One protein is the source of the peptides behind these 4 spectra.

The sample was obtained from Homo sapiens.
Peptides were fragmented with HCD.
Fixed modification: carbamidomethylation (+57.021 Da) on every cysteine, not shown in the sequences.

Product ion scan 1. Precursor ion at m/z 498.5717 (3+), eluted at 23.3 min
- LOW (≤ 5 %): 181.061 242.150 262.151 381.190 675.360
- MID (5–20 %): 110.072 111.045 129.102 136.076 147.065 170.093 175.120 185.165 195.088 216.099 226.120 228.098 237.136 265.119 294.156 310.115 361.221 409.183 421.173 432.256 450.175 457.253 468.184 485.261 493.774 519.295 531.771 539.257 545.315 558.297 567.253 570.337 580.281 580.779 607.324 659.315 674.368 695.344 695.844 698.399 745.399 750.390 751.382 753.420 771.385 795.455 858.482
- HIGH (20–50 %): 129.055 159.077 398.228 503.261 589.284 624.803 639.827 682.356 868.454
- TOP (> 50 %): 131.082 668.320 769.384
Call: SASAN[+0.9840]GHVSYSAVSR 99%
Annotated peaks:
110.072  imm H
131.082  a(2)
136.076  imm Y
159.077  b(2)
175.120  y(1)
195.088  internal-GH
228.098  b(3)-18
237.136  internal-HV
262.151  y(2)
294.156  internal-GHV
310.115  internal-N[+0.9840]GH
361.221  y(3)
381.190  internal-GHVS
409.183  internal-N[+0.9840]GHV
432.256  y(4)
503.261  y(9)^2
519.295  y(5)
531.771  y(10)^2
567.253  b(12)^2
580.281  y(11)-18^2
580.779  y(11)-18^2 isotope
589.284  y(11)^2
624.803  y(12)^2
659.315  y(13)-18^2
668.320  y(13)^2
682.356  y(6)
751.382  y(7)-18
769.384  y(7)
868.454  y(8)

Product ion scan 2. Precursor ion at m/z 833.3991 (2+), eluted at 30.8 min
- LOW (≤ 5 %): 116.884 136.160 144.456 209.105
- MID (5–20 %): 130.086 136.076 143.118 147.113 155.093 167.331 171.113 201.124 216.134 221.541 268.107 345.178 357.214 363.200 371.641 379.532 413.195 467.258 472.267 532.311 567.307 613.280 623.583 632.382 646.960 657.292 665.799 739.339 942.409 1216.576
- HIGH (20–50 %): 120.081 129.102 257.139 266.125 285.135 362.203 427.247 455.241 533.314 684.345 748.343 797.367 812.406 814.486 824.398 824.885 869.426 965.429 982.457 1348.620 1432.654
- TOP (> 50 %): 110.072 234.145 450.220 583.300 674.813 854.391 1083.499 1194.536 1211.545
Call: AVFHQTQGPSYSESK 99%
Annotated peaks:
110.072  imm H
120.081  imm F
129.102  y(1)-18
130.086  y(1)-17
136.076  imm Y
143.118  a(2)
147.113  y(1)
171.113  b(2)
216.134  y(2)-18
234.145  y(2)
257.139  internal-FH-28
266.125  internal-HQ
285.135  internal-FH
345.178  y(3)-18
413.195  internal-FHQ
427.247  a(4)
450.220  y(4)
455.241  b(4)
583.300  b(5)
613.280  y(5)
665.799  y(12)-18^2
674.813  y(12)^2
684.345  b(6)
739.339  y(13)-18^2
748.343  y(13)^2
797.367  y(7)
812.406  b(7)
824.398  p-18^2
824.885  p-17^2
854.391  y(8)
869.426  b(8)
965.429  y(9)-17
982.457  y(9)
1083.499  y(10)
1194.536  y(11)-17
1211.545  y(11)
1216.576  b(11)
1348.620  y(12)
1432.654  b(13)

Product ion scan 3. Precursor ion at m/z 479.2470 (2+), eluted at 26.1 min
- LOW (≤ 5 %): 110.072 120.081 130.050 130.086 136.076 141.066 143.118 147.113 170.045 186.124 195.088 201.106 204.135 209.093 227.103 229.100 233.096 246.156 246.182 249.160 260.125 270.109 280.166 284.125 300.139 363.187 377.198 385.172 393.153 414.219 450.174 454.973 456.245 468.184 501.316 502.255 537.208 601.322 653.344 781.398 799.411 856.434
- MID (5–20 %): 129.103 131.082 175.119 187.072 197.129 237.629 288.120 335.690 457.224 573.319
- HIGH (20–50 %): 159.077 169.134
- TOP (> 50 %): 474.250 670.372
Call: TGEPVPMAR 99%
Annotated peaks:
131.082  a(2)
141.066  b(2)-18
159.077  b(2)
169.134  internal-PV-28
175.119  y(1)
187.072  internal-GE
197.129  internal-PV
201.106  internal-PM-28
209.093  internal-EP-18
227.103  internal-EP
229.100  internal-PM
237.629  y(4)^2
246.156  y(2)
260.125  a(3)
270.109  b(3)-18
284.125  internal-GEP
288.120  b(3)
300.139  internal-PMA
335.690  y(6)^2
377.198  y(3)
385.172  b(4)
457.224  y(4)-17
474.250  y(4)
573.319  y(5)
653.344  y(6)-17
670.372  y(6)
781.398  y(7)-18
799.411  y(7)
856.434  y(8)

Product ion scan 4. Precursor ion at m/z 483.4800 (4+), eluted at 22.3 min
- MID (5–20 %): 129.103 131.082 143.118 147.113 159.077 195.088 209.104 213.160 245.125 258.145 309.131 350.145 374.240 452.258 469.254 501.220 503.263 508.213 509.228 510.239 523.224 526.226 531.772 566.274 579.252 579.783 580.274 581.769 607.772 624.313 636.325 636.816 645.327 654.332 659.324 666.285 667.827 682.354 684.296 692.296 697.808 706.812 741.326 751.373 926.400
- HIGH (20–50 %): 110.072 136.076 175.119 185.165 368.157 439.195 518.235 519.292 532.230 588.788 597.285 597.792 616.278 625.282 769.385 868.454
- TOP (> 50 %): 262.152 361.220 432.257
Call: TEHASASANGHVSYSAVSR 99%
Annotated peaks:
110.072  imm H
131.082  internal-AS-28
136.076  imm Y
159.077  internal-AS
175.119  y(1)
195.088  internal-GH
209.104  internal-HA
245.125  y(2)-17
258.145  internal-SAV
262.152  y(2)
309.131  internal-NGH
350.145  b(3)-18
361.220  y(3)
368.157  b(3)
432.257  y(4)
439.195  b(4)
503.263  y(9)^2
508.213  b(5)-18
519.292  y(5)
523.224  b(11)-18^2
526.226  b(5)
531.772  y(10)^2
532.230  b(11)^2
579.252  b(6)-18
579.783  y(11)-18^2
580.274  y(11)-17^2
581.769  b(12)^2
588.788  y(11)^2
616.278  b(13)-18^2
624.313  y(12)^2
625.282  b(13)^2
666.285  b(7)-18
667.827  y(13)^2
682.354  y(6)
684.296  b(7)
697.808  b(14)-18^2
706.812  b(14)^2
741.326  b(15)-18^2
751.373  y(7)-18
769.385  y(7)
868.454  y(8)
926.400  b(10)

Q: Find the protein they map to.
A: Poliovirus receptor (PVR, P15151).

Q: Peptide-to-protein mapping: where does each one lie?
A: AVFHQTQGPSYSESK (76-90), TGEPVPMAR (157-165), TEHASASANGHVSYSAVSR (385-403), SASANGHVSYSAVSR (389-403).

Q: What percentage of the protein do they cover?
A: Coverage by residue: 43 of 417 (10%).